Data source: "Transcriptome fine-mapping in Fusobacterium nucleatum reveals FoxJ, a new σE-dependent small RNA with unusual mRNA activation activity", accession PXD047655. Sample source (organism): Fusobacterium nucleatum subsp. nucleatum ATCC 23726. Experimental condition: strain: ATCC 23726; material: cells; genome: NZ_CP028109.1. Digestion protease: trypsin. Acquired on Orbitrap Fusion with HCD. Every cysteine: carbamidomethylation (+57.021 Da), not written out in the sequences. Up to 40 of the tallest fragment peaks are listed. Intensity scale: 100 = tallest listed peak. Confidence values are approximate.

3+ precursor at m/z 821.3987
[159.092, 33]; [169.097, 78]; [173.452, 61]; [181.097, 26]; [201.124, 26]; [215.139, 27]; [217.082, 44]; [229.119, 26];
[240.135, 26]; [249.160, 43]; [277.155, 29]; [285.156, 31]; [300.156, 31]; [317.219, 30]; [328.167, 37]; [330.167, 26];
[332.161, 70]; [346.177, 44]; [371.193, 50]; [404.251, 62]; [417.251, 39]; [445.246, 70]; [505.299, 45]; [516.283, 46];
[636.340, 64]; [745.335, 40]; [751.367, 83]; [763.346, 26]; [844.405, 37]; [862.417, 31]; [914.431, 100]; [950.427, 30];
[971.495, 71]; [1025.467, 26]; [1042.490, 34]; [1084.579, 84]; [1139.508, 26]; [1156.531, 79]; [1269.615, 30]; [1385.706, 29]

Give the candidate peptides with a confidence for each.
PTFVACSVPAYLNQYDMTSGLK 99%

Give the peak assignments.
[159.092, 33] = ?; [169.097, 78] = int PA; [173.452, 61] = ?; [181.097, 26] = b(2)-H2O; [201.124, 26] = ?; [215.139, 27] = ?; [217.082, 44] = ?; [229.119, 26] = ?;
[240.135, 26] = ?; [249.160, 43] = int YL-CO; [277.155, 29] = int YL; [285.156, 31] = ?; [300.156, 31] = ?; [317.219, 30] = y(3); [328.167, 37] = b(3)-H2O; [330.167, 26] = ?;
[332.161, 70] = int PAY; [346.177, 44] = b(3); [371.193, 50] = ?; [404.251, 62] = y(4); [417.251, 39] = a(4); [445.246, 70] = b(4); [505.299, 45] = y(5); [516.283, 46] = b(5);
[636.340, 64] = y(6); [745.335, 40] = b(7)-H2O; [751.367, 83] = y(7); [763.346, 26] = b(7); [844.405, 37] = b(8)-H2O; [862.417, 31] = b(8); [914.431, 100] = y(8); [950.427, 30] = ?;
[971.495, 71] = ?; [1025.467, 26] = y(9)-NH3; [1042.490, 34] = y(9); [1084.579, 84] = ?; [1139.508, 26] = y(10)-NH3; [1156.531, 79] = y(10); [1269.615, 30] = y(11); [1385.706, 29] = ?